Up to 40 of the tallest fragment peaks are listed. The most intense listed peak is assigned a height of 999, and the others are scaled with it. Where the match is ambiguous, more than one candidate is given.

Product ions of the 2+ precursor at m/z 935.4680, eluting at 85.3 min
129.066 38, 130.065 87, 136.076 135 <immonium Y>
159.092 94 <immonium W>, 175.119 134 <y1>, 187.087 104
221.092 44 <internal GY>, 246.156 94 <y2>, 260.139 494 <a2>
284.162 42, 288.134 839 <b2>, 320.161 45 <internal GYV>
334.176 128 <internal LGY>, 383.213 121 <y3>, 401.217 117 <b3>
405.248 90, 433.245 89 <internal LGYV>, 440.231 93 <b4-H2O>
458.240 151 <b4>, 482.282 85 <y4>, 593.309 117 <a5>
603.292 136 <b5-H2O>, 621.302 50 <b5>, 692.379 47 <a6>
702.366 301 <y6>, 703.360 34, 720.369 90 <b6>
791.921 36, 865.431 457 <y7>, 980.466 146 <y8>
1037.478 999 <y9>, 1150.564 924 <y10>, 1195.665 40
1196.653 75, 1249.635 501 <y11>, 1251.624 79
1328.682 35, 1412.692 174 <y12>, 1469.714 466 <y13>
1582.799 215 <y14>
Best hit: TWLGYVIGDYGYVHAR
Est. probability: 99%
Molecular formula: C89H124N22O23
Theoretical neutral mass: 1868.9210 Da
Matched intensity: 92%
Bond coverage: 13 of 15
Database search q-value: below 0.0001
Source protein: TonB-dependent receptor (Pden_2610, A1B5A3)
Observed mass: 1868.921 Da

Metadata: Taxon: Paracoccus denitrificans SD1. The sample: material: cells. Digestion of the proteins employed trypsin. Measured on Orbitrap Exploris 480 (HCD).